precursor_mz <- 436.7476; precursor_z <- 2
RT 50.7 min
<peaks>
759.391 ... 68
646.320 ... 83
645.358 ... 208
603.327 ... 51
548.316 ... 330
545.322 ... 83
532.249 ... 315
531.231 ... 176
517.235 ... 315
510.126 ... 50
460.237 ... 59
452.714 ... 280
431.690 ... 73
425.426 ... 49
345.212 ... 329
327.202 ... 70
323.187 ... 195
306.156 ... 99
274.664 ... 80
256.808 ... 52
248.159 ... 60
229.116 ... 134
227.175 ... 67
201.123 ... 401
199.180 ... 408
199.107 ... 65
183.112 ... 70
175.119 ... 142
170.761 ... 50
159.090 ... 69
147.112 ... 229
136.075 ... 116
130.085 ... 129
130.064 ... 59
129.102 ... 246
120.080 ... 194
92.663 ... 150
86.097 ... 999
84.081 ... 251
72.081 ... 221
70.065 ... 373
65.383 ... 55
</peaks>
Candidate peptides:
1. LLWDPTK | confident, 99%
Calculated mass: 871.4804 Da
Mass error: +0.3 ppm
Bond coverage: 6 of 6
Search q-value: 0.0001
Taxon: Homo sapiens
Measured neutral mass: 871.481 Da
Termini: one end was not made by the enzyme
Ions assigned: 147.112 -> y1, 248.159 -> y2, 345.212 -> y3, 460.237 -> y4, 646.320 -> y5, 759.391 -> y6, 227.175 -> b2, 129.102 -> y1-H2O, 130.085 -> y1-NH3, 327.202 -> y3-H2O, 199.180 -> a2, 70.065 -> immonium P, 84.081 -> immonium K-NH3, 86.097 -> immonium L/I, 159.090 -> immonium W

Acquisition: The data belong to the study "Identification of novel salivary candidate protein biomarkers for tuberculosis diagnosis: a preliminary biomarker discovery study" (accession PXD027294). This sample is of Homo sapiens origin. Recorded for this sample: material: saliva. Digestion: trypsin. Measured on Q Exactive (HCD).